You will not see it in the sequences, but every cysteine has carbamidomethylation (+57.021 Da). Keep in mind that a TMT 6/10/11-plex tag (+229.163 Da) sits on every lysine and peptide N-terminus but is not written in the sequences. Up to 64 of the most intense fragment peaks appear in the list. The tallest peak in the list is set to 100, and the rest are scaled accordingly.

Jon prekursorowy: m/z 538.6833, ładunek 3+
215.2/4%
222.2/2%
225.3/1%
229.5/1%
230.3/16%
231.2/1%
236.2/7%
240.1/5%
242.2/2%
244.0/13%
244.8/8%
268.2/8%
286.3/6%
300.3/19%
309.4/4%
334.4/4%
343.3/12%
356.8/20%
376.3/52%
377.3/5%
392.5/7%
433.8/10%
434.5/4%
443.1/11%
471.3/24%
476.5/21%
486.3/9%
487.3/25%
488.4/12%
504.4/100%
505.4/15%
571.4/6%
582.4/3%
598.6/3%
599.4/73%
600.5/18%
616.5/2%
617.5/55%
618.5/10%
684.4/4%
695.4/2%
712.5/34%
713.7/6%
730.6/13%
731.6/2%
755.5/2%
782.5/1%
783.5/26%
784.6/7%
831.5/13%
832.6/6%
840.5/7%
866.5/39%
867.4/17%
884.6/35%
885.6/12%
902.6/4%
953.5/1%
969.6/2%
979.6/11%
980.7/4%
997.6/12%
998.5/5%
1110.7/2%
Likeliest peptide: LQQLATLIQK (prob. 0.99)
PTMs: only the fixed ones | Theoretical neutral mass: 1613.0282 Da | Precursor mass error: -0.1 ppm | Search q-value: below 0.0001 | Source protein: Unconventional myosin-Ia (Myo1a, O88329) | Protein's organism: Mus musculus
Annotation: 504.4 y2, 599.4 b3, 617.5 y3, 376.3 y1, 884.6 b6, 712.5 b4, 783.5 b5, 487.3 y2-NH3, 471.3 b2, 356.8 b4++ or y4-H2O++, 300.3 b3++ or y3-H2O++, 505.4 y2 isotope, 730.6 y4, 831.5 y5, 343.3 b1, 885.6 b6 isotope, 997.6 b7, 979.6 b7-H2O, 443.1 b6++ or y6-H2O++, 618.5 y3 isotope, 433.8 b6-H2O++, 486.3 y2-H2O, 392.5 b5++, 784.6 b5 isotope, 713.7 b4 isotope, 571.4 a3, 832.6 y5 isotope, 377.3 y1 isotope, 998.5 b7 isotope, 980.7 b7-H2O isotope, 684.4 a4, 309.4 y3++, 902.6 y6, 582.4 b3-NH3, 1110.7 b8, 731.6 y4 isotope

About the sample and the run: The sample was taken from Mus musculus. Protein digestion was performed with trypsin. Acquired on Orbitrap Eclipse. The fragment scans are low resolution (about ±0.5 m/z).